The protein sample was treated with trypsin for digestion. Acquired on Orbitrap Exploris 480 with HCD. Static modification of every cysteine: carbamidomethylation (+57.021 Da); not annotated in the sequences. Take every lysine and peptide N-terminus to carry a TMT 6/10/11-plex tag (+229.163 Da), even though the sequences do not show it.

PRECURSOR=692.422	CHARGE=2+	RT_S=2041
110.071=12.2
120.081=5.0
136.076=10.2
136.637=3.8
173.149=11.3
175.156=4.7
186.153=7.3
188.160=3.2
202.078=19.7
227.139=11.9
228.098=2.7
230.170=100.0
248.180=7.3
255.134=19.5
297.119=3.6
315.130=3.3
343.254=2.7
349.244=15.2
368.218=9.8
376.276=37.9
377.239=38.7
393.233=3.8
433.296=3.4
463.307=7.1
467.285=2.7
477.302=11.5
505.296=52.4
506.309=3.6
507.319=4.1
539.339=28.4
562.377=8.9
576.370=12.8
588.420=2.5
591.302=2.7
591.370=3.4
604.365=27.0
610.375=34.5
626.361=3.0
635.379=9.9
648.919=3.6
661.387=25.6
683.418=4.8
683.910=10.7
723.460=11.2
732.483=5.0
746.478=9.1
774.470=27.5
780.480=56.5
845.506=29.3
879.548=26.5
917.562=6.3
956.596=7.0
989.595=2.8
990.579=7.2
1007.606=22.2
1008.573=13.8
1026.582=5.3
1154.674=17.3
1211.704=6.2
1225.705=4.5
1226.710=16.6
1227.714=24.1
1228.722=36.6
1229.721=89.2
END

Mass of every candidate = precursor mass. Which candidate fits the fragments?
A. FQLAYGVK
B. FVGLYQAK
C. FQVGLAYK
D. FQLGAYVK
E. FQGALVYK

Option C.

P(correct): 99%
Assignments: [(120.081, "Imm-F"), (136.076, "Imm-Y"), (230.170, "intact tag"), (349.244, "a1"), (376.276, "y1"), (377.239, "b1"), (477.302, "a2"), (505.296, "b2"), (539.339, "y2"), (576.370, "a3"), (604.365, "b3"), (610.375, "y3"), (661.387, "b4"), (683.418, "prec-H2O^2+"), (683.910, "prec-NH3^2+"), (723.460, "y4"), (746.478, "a5"), (774.470, "b5"), (780.480, "y5"), (845.506, "b6"), (879.548, "y6"), (1007.606, "y7"), (1008.573, "b7")]